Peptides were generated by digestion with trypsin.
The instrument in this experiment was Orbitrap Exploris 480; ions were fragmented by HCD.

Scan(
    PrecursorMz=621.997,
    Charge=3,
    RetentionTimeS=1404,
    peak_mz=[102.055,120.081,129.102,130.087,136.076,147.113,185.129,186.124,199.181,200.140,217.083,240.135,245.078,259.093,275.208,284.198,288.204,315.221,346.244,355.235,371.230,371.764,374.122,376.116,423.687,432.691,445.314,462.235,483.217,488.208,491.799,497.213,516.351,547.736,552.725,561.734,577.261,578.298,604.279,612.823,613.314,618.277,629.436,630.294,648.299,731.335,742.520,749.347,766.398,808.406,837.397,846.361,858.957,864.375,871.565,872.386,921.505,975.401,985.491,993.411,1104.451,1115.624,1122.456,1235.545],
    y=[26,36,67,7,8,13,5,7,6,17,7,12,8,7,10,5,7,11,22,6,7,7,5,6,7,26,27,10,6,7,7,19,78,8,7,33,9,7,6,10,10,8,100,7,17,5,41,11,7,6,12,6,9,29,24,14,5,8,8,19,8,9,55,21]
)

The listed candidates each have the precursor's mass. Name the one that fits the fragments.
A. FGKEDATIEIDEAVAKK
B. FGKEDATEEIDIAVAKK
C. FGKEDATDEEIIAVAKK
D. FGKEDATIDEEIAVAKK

Choice C, FGKEDATDEEIIAVAKK.

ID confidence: 99%
What each peak is: {"y_6": 629.44, "y_5": 516.35, "y_1-H2O": 129.10, "b_10": 1122.46, "y_7": 742.52, "F immonium": 120.08, "b_10++": 561.73, "b_8": 864.38, "y_4": 445.31, "E immonium": 102.06, "b_8++": 432.69, "y_8": 871.57, "y_3": 346.24, "b_11": 1235.55, "b_9": 993.41, "b_9++": 497.21, "b_6": 648.30, "internal AK": 200.14, "y_1": 147.11, "y_6++": 315.22, "b_7": 749.35, "y_2": 275.21, "b_4": 462.24, "y_16++": 858.96, "b_5": 577.26, "y_10": 1115.62, "b_10-H2O": 1104.45, "b_9-H2O": 975.40, "b_11++": 618.28, "internal ED": 245.08, "y_1-NH3": 130.09, "internal TD": 217.08, "y_7++": 371.76, "internal EE": 259.09, "b_6-H2O": 630.29, "b_10-H2O++": 552.73, "internal GK": 186.12, "y_14++": 766.40, "b_8-H2O++": 423.69, "y_9-H2O++": 491.80, "b_9-H2O++": 488.21, "b_8-H2O": 846.36, "internal IAVA": 355.24, "b_7-H2O": 731.34, "internal IA": 185.13, "internal IAV": 284.20, "internal DEE": 374.12}